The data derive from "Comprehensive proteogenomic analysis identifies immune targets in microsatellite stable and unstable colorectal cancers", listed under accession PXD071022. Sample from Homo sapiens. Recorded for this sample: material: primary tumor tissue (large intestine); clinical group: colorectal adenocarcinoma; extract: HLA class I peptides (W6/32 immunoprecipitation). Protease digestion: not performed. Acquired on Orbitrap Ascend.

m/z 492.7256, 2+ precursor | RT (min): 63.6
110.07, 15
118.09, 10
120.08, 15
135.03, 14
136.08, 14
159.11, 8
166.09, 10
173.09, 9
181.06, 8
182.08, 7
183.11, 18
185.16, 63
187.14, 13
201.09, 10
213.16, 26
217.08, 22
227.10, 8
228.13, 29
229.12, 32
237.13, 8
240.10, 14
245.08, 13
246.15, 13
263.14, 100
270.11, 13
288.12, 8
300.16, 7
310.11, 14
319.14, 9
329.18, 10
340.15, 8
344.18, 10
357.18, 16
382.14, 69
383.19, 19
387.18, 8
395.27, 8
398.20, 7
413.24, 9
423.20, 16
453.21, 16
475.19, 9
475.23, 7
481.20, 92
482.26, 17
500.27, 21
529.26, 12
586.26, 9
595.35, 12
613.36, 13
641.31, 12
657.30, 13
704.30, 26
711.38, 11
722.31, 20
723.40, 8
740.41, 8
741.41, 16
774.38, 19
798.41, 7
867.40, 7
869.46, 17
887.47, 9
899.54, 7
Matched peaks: [(110.07, "H immonium"), (120.08, "F immonium"), (166.09, "y1"), (217.08, "a2"), (245.08, "b2"), (263.14, "y2"), (382.14, "b3"), (453.21, "a4"), (481.20, "b4"), (704.30, "b7-H2O"), (722.31, "b7")]
Possible identities:
1) DEHVPGSPF | near certain, 99%
Mods: none | Calculated mass: 983.4349 Da | Precursor error: +1.8 ppm | Intensity explained: 36% | Bond coverage: 5 of 8 | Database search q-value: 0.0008 | Taxon: Homo sapiens